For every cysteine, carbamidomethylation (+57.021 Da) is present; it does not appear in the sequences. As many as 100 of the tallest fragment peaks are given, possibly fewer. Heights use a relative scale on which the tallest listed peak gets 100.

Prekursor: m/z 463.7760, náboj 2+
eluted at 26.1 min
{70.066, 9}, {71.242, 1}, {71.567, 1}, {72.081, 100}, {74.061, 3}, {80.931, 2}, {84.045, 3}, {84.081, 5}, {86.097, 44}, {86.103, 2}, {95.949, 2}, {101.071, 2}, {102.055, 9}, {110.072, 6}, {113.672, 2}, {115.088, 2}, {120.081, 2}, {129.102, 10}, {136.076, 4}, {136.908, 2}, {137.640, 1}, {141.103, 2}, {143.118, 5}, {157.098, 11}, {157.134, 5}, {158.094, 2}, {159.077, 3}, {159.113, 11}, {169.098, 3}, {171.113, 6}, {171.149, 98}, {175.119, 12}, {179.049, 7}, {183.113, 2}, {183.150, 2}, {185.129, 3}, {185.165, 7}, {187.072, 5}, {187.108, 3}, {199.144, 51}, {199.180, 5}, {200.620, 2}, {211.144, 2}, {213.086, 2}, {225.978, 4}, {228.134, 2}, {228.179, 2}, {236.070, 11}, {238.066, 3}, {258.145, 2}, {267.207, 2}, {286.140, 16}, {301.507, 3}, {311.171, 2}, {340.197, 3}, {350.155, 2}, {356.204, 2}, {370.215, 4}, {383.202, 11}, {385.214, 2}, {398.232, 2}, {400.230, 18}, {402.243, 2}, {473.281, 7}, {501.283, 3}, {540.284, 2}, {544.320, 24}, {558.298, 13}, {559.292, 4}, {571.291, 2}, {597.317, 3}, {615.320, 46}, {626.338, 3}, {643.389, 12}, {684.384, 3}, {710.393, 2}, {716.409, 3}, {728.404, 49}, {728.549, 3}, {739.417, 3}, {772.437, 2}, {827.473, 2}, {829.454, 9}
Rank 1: VVLGGTPGAR - near certain
Modifications: none; Calculated mass: 925.5345 Da; Error: +3.2 ppm; Bond coverage: 7 of 9; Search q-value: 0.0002; Observed mass: 925.537 Da
Ions assigned: 72.081 V immonium; 171.149 a2; 199.144 b2; 728.404 y8; 615.320 y7; 86.097 L/I immonium; 400.230 y4; 558.298 y6; 175.119 y1; 383.202 y4-NH3; 70.066 P immonium; 171.113 internal LG; 143.118 internal LG-CO; 74.061 T immonium; 159.077 internal GT; 501.283 y5; 228.134 internal LGG; 158.094 y1-NH3; 710.393 y8-H2O; 540.284 y6-H2O; 827.473 y9

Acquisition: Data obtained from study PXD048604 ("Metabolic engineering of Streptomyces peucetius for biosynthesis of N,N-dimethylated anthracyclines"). Sample species: Streptomyces peucetius subsp. caesius. The digesting enzyme was trypsin. Peptides were fragmented with HCD and the spectra were recorded on Q Exactive HF.